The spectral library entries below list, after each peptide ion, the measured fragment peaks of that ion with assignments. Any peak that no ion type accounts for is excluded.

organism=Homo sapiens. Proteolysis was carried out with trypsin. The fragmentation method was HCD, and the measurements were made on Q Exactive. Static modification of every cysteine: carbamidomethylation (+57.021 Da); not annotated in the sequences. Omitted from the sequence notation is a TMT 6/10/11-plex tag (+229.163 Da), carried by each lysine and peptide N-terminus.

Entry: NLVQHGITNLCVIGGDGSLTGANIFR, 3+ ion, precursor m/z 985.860
175.119 [10](y1) 195.088 [6](internal-HG) 216.098 [6](internal-TN) 230.170 [13](whole tag)
322.188 [4](y2) 329.182 [5](internal-ITN) 344.213 [7](b1) 411.245 [23](b5++)
429.303 [6](a2) 431.243 [4](b6-NH3++) 439.756 [100](b6++) 457.297 [22](b2)
496.298 [32](b7++) 528.369 [4](a3) 537.816 [28](b8-H2O++) 546.822 [11](b8++)
556.366 [34](b3) 594.838 [23](b9-H2O++) 603.843 [52](b9++) 651.379 [6](b10-H2O++)
656.430 [5](a4) 660.386 [31](b10++) 677.373 [10](y6) 684.424 [58](b4)
731.888 [5](b11-NH3++) 740.400 [14](b11++) 778.421 [10](y7) 789.937 [4](b12++)
793.487 [6](a5) 821.483 [19](b5) 878.504 [13](b6) 891.503 [5](y8)
963.592 [4](a7) 991.591 [10](b7) 1035.558 [50](y10) 1150.586 [6](y11)
1206.682 [5](b9) 1207.598 [11](y12) 1247.605 [4](y13-NH3) 1264.627 [51](y13)
1377.712 [33](y14) 1476.784 [10](y15) 1636.805 [10](y16)
Match confidence: confident

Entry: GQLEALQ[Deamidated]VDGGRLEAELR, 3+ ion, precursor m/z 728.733
158.092 [12](y1-NH3) 175.119 [67](y1) 185.129 [5](internal-AL) 230.170 [35](whole tag)
243.134 [10](internal-LE) 271.176 [13](y2-NH3) 287.192 [13](b1) 288.203 [100](y2)
314.171 [8](internal-LEA) 387.255 [10](a2) 415.250 [32](b2) 488.283 [18](y4)
500.340 [12](a3) 500.780 [95](y9++) 528.334 [25](b3) 607.828 [12](y11++)
617.326 [12](y5) 629.383 [9](a4) 657.377 [56](b4) 764.410 [7](y14++)
813.503 [6](a6) 841.500 [22](b6) 848.956 [7](b14++) 942.546 [5](a7)
948.999 [20](b16++) 949.499 [27](y17++) 970.540 [25](b7) 983.527 [18](y9-NH3)
1000.553 [11](y9) 1005.530 [5](b17++) 1069.609 [5](b8) 1098.556 [14](y10-NH3)
1184.634 [24](b9) 1197.625 [9](y11-NH3) 1326.668 [8](y12-NH3)
Match confidence: confident

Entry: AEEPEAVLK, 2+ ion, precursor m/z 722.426
227.102 [7](internal-EP) 230.170 [100](whole tag) 273.211 [7](a1) 298.139 [8](internal-PEA)
301.207 [24](b1) 376.275 [59](y1) 397.208 [6](internal-PEAV) 402.254 [17](a2)
430.249 [52](b2) 489.358 [31](y2) 531.297 [25](a3) 559.291 [67](b3)
588.427 [14](y3) 659.465 [8](y4) 785.388 [23](b5) 856.424 [21](b6)
885.556 [40](y6) 955.487 [14](b7)
Match confidence: confident

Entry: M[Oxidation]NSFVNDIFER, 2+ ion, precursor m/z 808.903
120.081 [12](imm F) 157.108 [2](y1-H2O) 158.093 [3](y1-NH3) 175.119 [30](y1)
230.170 [37](whole tag) 287.136 [6](y2-NH3) 304.162 [2](y2) 329.146 [2](internal-VND)
343.162 [2](internal-NDI) 377.205 [3](b1) 427.251 [5](b2-CH4SO) 434.203 [6](y3-NH3)
451.232 [3](y3) 514.283 [7](b3-CH4SO) 547.285 [2](y4-NH3) 564.314 [53](y4)
661.351 [15](b4-CH4SO) 679.344 [2](y5) 725.354 [5](b4) 760.420 [9](b5-CH4SO)
776.902 [100](precursor-CH4SO++) 793.388 [2](y6) 874.460 [6](b6-CH4SO) 892.454 [5](y7)
989.488 [42](b7-CH4SO) 1039.515 [6](y8) 1053.485 [2](b7) 1102.574 [8](b8-CH4SO)
1126.553 [5](y9) 1223.567 [5](y10-NH3) 1240.598 [10](y10)
Match confidence: confident

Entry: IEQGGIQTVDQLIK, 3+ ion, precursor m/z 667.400
173.129 [10](internal-TV-CO) 201.124 [7](internal-TV) 212.103 [17](internal-QT-H2O) 230.114 [5](internal-QT)
230.170 [54](whole tag) 242.150 [5](internal-IQ) 244.093 [15](internal-DQ) 315.260 [6](a1)
316.151 [4](internal-TVD) 343.255 [13](b1) 376.276 [94](y1) 472.297 [16](b2)
489.360 [89](y2) 600.355 [13](b3) 602.444 [26](y3) 657.377 [14](b4)
713.479 [10](y4-NH3) 714.399 [100](b5) 730.502 [13](y4) 799.488 [22](a6)
827.482 [59](b6) 845.529 [22](y5) 927.546 [8](a7) 944.601 [4](y6)
955.543 [21](b7) 1038.578 [15](b8-H2O) 1056.584 [13](b8) 1270.686 [7](b10)
Match confidence: confident